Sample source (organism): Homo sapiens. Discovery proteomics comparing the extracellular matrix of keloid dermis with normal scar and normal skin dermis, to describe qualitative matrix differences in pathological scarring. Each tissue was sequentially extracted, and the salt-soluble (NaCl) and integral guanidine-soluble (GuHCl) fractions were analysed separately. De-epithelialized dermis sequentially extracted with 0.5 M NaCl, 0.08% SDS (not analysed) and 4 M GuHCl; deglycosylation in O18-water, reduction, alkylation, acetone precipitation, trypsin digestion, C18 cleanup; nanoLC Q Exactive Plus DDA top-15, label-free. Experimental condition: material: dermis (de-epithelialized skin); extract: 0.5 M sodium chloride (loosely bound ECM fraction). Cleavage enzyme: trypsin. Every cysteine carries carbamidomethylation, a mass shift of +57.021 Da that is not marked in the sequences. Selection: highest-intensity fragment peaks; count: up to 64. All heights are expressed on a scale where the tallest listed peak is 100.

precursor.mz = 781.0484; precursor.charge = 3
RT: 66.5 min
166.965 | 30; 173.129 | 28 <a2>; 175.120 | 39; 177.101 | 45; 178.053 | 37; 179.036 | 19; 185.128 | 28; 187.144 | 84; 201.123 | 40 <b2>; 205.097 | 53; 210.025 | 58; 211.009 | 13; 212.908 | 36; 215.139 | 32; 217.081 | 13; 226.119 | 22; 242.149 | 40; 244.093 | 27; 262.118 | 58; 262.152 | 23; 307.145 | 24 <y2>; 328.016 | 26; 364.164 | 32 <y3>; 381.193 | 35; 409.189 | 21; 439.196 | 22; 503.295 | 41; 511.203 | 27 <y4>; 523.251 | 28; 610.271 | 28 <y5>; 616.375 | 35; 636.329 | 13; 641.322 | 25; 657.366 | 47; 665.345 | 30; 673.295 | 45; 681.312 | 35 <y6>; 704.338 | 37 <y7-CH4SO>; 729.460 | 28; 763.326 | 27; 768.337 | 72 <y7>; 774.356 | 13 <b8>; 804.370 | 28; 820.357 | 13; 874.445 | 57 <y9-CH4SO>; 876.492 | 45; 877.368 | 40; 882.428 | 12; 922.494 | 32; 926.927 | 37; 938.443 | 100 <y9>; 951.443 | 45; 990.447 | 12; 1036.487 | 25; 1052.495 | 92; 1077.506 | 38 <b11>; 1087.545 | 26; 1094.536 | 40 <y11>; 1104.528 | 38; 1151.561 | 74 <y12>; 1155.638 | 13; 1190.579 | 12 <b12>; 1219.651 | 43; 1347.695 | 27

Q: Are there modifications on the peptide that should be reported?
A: The answer is yes: oxidation on M21.

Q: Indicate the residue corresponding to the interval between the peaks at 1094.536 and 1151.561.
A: The gap is 57.025, which matches glycine (G), residue mass 57.021.

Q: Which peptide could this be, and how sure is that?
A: VTPGSTCAVFGLGGVGLSAVM[+15.9949]GCK
Reliability: 99%

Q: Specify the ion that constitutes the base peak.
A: For m/z 938.443, the assignment is y9: the last 9 residues (GLSAVMGCK), charge 1+.